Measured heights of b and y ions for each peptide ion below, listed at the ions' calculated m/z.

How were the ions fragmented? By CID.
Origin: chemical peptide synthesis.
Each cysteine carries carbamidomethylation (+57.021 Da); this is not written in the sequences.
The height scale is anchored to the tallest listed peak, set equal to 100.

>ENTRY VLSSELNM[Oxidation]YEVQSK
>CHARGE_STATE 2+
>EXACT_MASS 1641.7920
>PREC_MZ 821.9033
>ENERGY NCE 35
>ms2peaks
(234.14, 4)(y2) (300.19, 3)(b3) (362.20, 26)(y3) (387.22, 1)(b4)
(450.71, 1)(y7 2+) (461.27, 39)(y4) (507.73, 1)(y8 2+) (516.27, 12)(b5)
(564.27, 4)(y9 2+) (590.31, 29)(y5) (629.35, 19)(b6) (715.83, 38)(y12 2+)
(743.39, 6)(b7) (753.38, 40)(y6) (772.37, 10)(y13 2+) (890.43, 10)(b8)
(900.41, 27)(y7) (1014.46, 100)(y8) (1053.49, 10)(b9) (1127.54, 60)(y9)
(1182.53, 24)(b10) (1256.58, 16)(y10) (1281.60, 30)(b11) (1343.61, 15)(y11)
(1409.66, 22)(b12) (1430.65, 27)(y12) (1496.69, 6)(b13) (1543.73, 1)(y13)

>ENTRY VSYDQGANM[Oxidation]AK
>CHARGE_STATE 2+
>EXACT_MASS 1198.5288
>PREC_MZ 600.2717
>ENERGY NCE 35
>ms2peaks
(187.11, 6)(b2) (218.15, 4)(y2) (304.15, 1)(y6 2+) (350.17, 2)(b3)
(365.19, 12)(y3) (368.18, 6)(y7 2+) (425.69, 2)(y8 2+) (465.20, 32)(b4)
(479.23, 27)(y4) (507.22, 100)(y9 2+) (550.27, 32)(y5) (550.74, 32)(y10 2+)
(593.26, 10)(b5) (607.29, 37)(y6) (650.28, 2)(b6) (721.32, 7)(b7)
(735.35, 33)(y7) (835.36, 4)(b8) (850.37, 41)(y8) (982.39, 7)(b9)
(1013.44, 24)(y9) (1053.43, 8)(b10) (1100.47, 6)(y10)

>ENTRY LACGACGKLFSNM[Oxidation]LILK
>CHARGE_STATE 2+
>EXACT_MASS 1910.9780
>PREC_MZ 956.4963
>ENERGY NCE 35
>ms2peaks
(345.16, 4)(b3) (373.28, 9)(y3) (402.18, 4)(b4) (409.69, 2)(b8 2+)
(466.23, 6)(b9 2+) (473.22, 16)(b5) (486.36, 9)(y4) (491.28, 6)(y8 2+)
(583.28, 8)(b11 2+) (633.25, 26)(b6) (633.40, 26)(y5) (640.30, 17)(b12 2+)
(640.38, 17)(y11 2+) (690.27, 10)(b7) (713.82, 48)(b13 2+) (720.39, 27)(y12 2+)
(747.44, 14)(y6) (770.36, 46)(b14 2+) (784.42, 25)(y14 2+) (818.36, 51)(b8)
(826.90, 31)(b15 2+) (834.48, 60)(y7) (864.44, 100)(y15 2+) (883.44, 47)(b16 2+)
(899.95, 44)(y16 2+) (931.45, 81)(b9) (981.54, 58)(y8) (1078.52, 61)(b10)
(1094.63, 65)(y9) (1165.55, 29)(b11) (1222.72, 6)(y10) (1279.59, 46)(b12)
(1279.74, 46)(y11) (1426.63, 10)(b13) (1439.77, 24)(y12) (1510.81, 10)(y13)
(1539.71, 22)(b14) (1567.83, 7)(y14) (1652.80, 28)(b15) (1765.88, 4)(b16)

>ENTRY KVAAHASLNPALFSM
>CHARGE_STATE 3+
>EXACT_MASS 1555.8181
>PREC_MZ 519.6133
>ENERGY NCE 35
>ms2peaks
(150.06, 3)(y1) (150.11, 3)(b3 2+) (228.17, 1)(b2) (237.09, 23)(y2)
(254.16, 1)(b5 2+) (289.67, 1)(b6 2+) (333.19, 1)(b7 2+) (370.24, 1)(b4)
(384.16, 12)(y3) (389.73, 2)(b8 2+) (446.75, 7)(b9 2+) (495.28, 1)(b10 2+)
(497.24, 4)(y4) (530.80, 14)(b11 2+) (568.28, 1)(y5) (578.34, 1)(b6)
(587.34, 44)(b12 2+) (594.30, 1)(y11 2+) (629.82, 1)(y12 2+) (660.87, 89)(b13 2+)
(665.33, 4)(y6) (665.33, 4)(y13 2+) (665.37, 4)(b7) (704.39, 100)(b14 2+)
(714.87, 1)(y14 2+) (778.46, 1)(b8) (779.38, 1)(y7) (892.46, 1)(y8)
(892.50, 1)(b9) (989.55, 1)(b10) (1060.59, 1)(b11) (1173.67, 1)(b12)

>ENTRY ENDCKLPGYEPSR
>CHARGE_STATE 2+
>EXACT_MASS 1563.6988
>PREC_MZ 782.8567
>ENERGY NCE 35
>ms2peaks
(244.09, 1)(b2) (262.15, 1)(y2) (354.67, 1)(y6 2+) (359.12, 10)(b3)
(359.20, 10)(y3) (403.20, 1)(y7 2+) (429.19, 1)(b7 2+) (459.74, 1)(y8 2+)
(488.25, 6)(y4) (519.15, 2)(b4) (523.79, 1)(y9 2+) (539.24, 1)(b9 2+)
(603.76, 27)(b10 2+) (603.80, 27)(y10 2+) (647.25, 5)(b5) (651.31, 2)(y5)
(652.28, 2)(b11 2+) (661.31, 5)(y11 2+) (695.80, 1)(b12 2+) (708.33, 5)(y6)
(718.34, 9)(y12 2+) (760.33, 30)(b6) (805.38, 100)(y7) (857.38, 1)(b7)
(914.40, 1)(b8) (918.47, 20)(y8) (1046.56, 4)(y9) (1077.47, 3)(b9)
(1206.51, 9)(b10) (1206.59, 9)(y10) (1303.56, 1)(b11) (1321.62, 1)(y11)
(1390.59, 1)(b12) (1435.66, 1)(y12)

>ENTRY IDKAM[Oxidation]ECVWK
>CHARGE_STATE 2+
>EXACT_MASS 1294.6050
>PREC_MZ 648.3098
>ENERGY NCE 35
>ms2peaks
(229.12, 2)(b2) (288.15, 30)(b5 2+) (333.19, 17)(y2) (357.21, 8)(b3)
(361.17, 2)(y5 2+) (428.25, 14)(b4) (432.26, 5)(y3) (432.68, 5)(b7 2+)
(434.69, 6)(y6 2+) (470.21, 7)(y7 2+) (482.22, 3)(b8 2+) (534.25, 100)(y8 2+)
(575.26, 13)(b9 2+) (575.29, 13)(b5) (591.77, 37)(y9 2+) (592.29, 42)(y4)
(704.33, 12)(b6) (721.33, 12)(y5) (864.36, 5)(b7) (868.37, 21)(y6)
(939.41, 45)(y7) (963.43, 19)(b8) (1067.50, 7)(y8) (1149.51, 20)(b9)
(1182.53, 1)(y9)

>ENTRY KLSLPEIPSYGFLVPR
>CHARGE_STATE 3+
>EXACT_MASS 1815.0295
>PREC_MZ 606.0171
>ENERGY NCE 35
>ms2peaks
(175.12, 1)(y1) (186.12, 1)(y3 2+) (242.19, 1)(b2) (242.67, 1)(y4 2+)
(270.18, 1)(b5 2+) (272.17, 25)(y2) (316.20, 10)(y5 2+) (329.22, 1)(b3)
(334.70, 1)(b6 2+) (344.71, 3)(y6 2+) (371.24, 66)(y3) (391.24, 6)(b7 2+)
(439.77, 4)(b8 2+) (442.30, 26)(b4) (483.29, 3)(b9 2+) (484.32, 57)(y4)
(539.36, 1)(b5) (564.82, 18)(b10 2+) (574.83, 3)(y10 2+) (593.33, 15)(b11 2+)
(631.39, 27)(y5) (639.35, 1)(y11 2+) (666.86, 34)(b12 2+) (668.40, 20)(b6)
(688.41, 88)(y6) (723.41, 100)(b13 2+) (744.42, 2)(y13 2+) (772.94, 62)(b14 2+)
(781.48, 96)(b7) (787.93, 2)(y14 2+) (821.47, 2)(b15 2+) (844.47, 1)(y15 2+)
(851.48, 6)(y7) (878.53, 1)(b8) (938.51, 5)(y8) (965.57, 7)(b9)
(1035.56, 12)(y9) (1128.63, 4)(b10) (1148.65, 1)(y10) (1185.65, 5)(b11)
(1332.72, 1)(b12) (1445.80, 1)(b13)

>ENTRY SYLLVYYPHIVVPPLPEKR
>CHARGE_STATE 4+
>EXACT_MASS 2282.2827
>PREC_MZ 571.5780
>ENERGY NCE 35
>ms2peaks
(175.12, 1)(y1) (247.15, 1)(y6 3+) (251.10, 16)(b2) (265.16, 1)(y4 2+)
(303.21, 2)(y2) (312.53, 1)(y8 3+) (345.55, 1)(y9 3+) (364.19, 21)(b3)
(370.23, 1)(y6 2+) (383.24, 1)(y10 3+) (418.75, 9)(y7 2+) (428.93, 4)(y11 3+)
(432.26, 1)(y3) (461.28, 21)(y12 3+) (468.29, 1)(y8 2+) (477.27, 15)(b4)
(515.64, 29)(y13 3+) (517.82, 1)(y9 2+) (529.31, 3)(y4) (574.36, 1)(y10 2+)
(576.34, 1)(b5) (603.01, 31)(y15 3+) (625.33, 1)(b10 2+) (640.71, 61)(y16 3+)
(642.89, 2)(y11 2+) (678.40, 100)(y17 3+) (691.42, 12)(y12 2+) (703.73, 1)(b18 3+)
(724.40, 1)(b12 2+) (739.40, 6)(b6) (739.45, 6)(y6) (772.93, 7)(b13 2+)
(772.95, 7)(y13 2+) (836.50, 2)(y7) (854.48, 15)(y14 2+) (902.47, 1)(b7)
(904.02, 8)(y15 2+) (935.57, 1)(y8) (960.56, 1)(y16 2+) (999.52, 1)(b8)
(1034.64, 1)(y9) (1098.63, 1)(y18 2+) (1147.72, 1)(y10) (1447.80, 1)(b12)

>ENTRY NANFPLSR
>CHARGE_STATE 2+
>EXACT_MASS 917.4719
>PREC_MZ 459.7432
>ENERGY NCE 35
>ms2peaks
(175.12, 4)(y1) (186.09, 36)(b2) (236.65, 1)(y4 2+) (262.15, 8)(y2)
(300.13, 13)(b3) (310.18, 2)(y5 2+) (367.20, 6)(y6 2+) (375.24, 4)(y3)
(402.72, 12)(y7 2+) (447.20, 52)(b4) (472.29, 100)(y4) (544.25, 2)(b5)
(619.36, 66)(y5) (657.34, 2)(b6) (733.40, 97)(y6) (744.37, 2)(b7)
(804.44, 5)(y7)

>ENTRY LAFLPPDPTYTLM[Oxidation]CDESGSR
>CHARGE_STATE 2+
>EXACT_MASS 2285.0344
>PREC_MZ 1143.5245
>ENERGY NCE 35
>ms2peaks
(319.17, 1)(y3) (332.20, 2)(b3) (406.20, 1)(y4) (445.28, 2)(b4)
(535.25, 2)(y5) (542.33, 1)(b5) (586.24, 1)(y10 2+) (639.39, 1)(b6)
(650.27, 1)(y6) (667.77, 1)(y11 2+) (718.30, 1)(y12 2+) (754.41, 2)(b7)
(766.82, 1)(y13 2+) (810.30, 2)(y7) (824.33, 1)(y14 2+) (851.47, 1)(b8)
(872.86, 1)(y15 2+) (921.39, 100)(y16 2+) (952.51, 1)(b9) (957.34, 3)(y8)
(977.93, 15)(y17 2+) (1070.42, 2)(y9) (1086.98, 1)(y19 2+) (1115.58, 3)(b10)
(1171.47, 4)(y10) (1216.62, 1)(b11) (1329.71, 1)(b12) (1334.54, 2)(y11)
(1435.58, 1)(y12) (1476.74, 1)(b13) (1532.64, 14)(y13) (1636.78, 1)(b14)
(1647.66, 1)(y14) (1744.72, 5)(y15) (1751.80, 1)(b15) (1841.77, 21)(y16)
(1880.84, 1)(b16) (1954.85, 1)(y17) (1967.88, 1)(b17)

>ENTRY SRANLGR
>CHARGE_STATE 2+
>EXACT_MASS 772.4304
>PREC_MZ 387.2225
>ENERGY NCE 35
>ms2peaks
(175.12, 30)(y1) (215.11, 9)(b4 2+) (230.14, 1)(y4 2+) (232.14, 15)(y2)
(244.14, 15)(b2) (271.66, 1)(b5 2+) (300.17, 1)(b6 2+) (315.18, 5)(b3)
(343.71, 9)(y6 2+) (345.22, 14)(y3) (429.22, 15)(b4) (459.27, 27)(y4)
(530.30, 100)(y5) (542.30, 24)(b5) (599.33, 57)(b6) (686.41, 1)(y6)

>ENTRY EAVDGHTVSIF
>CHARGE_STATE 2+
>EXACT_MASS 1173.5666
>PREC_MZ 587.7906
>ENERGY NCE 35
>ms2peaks
(166.09, 14)(y1) (201.09, 18)(b2) (279.17, 21)(y2) (300.16, 12)(b3)
(305.14, 1)(b6 2+) (352.19, 2)(y6 2+) (366.20, 19)(y3) (405.19, 4)(b8 2+)
(415.18, 4)(b4) (438.22, 5)(y8 2+) (448.71, 58)(b9 2+) (472.20, 3)(b5)
(487.75, 62)(y9 2+) (505.25, 100)(b10 2+) (523.27, 9)(y10 2+) (566.32, 14)(y5)
(609.26, 6)(b6) (703.38, 4)(y6) (710.31, 7)(b7) (760.40, 10)(y7)
(809.38, 38)(b8) (875.43, 50)(y8) (896.41, 69)(b9) (974.49, 28)(y9)
(1009.49, 66)(b10) (1045.53, 1)(y10)

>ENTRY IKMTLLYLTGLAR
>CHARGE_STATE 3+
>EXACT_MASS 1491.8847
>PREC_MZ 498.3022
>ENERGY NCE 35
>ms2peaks
(175.12, 4)(y1) (180.12, 1)(y3 2+) (187.12, 2)(b3 2+) (237.64, 1)(b4 2+)
(242.19, 11)(b2) (246.16, 9)(y2) (259.16, 14)(y5 2+) (315.70, 13)(y6 2+)
(350.72, 9)(b6 2+) (359.24, 16)(y3) (373.23, 2)(b3) (397.23, 19)(y7 2+)
(416.26, 100)(y4) (432.26, 22)(b7 2+) (488.80, 79)(b8 2+) (510.32, 1)(y9 2+)
(517.31, 82)(y5) (539.32, 72)(b9 2+) (560.84, 1)(y10 2+) (567.83, 9)(b10 2+)
(587.36, 13)(b5) (624.38, 8)(b11 2+) (626.36, 4)(y11 2+) (630.39, 18)(y6)
(659.89, 4)(b12 2+) (690.41, 2)(y12 2+) (700.44, 25)(b6) (793.46, 9)(y7)
(863.51, 21)(b7) (906.54, 1)(y8) (976.59, 7)(b8) (1077.64, 1)(b9)
(1120.67, 1)(y10) (1134.66, 1)(b10)

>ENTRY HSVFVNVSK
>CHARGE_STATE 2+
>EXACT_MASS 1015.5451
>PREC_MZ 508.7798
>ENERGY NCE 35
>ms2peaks
(147.11, 4)(y1) (224.13, 1)(y4 2+) (225.10, 62)(b2) (234.14, 31)(y2)
(236.12, 1)(b4 2+) (324.17, 13)(b3) (333.21, 9)(y3) (342.68, 2)(b6 2+)
(347.20, 1)(y6 2+) (392.21, 6)(b7 2+) (396.73, 1)(y7 2+) (435.73, 5)(b8 2+)
(440.25, 1)(y8 2+) (447.26, 12)(y4) (471.24, 13)(b4) (546.32, 12)(y5)
(570.30, 13)(b5) (684.35, 26)(b6) (693.39, 55)(y6) (783.41, 28)(b7)
(792.46, 100)(y7) (870.45, 18)(b8) (879.49, 93)(y8)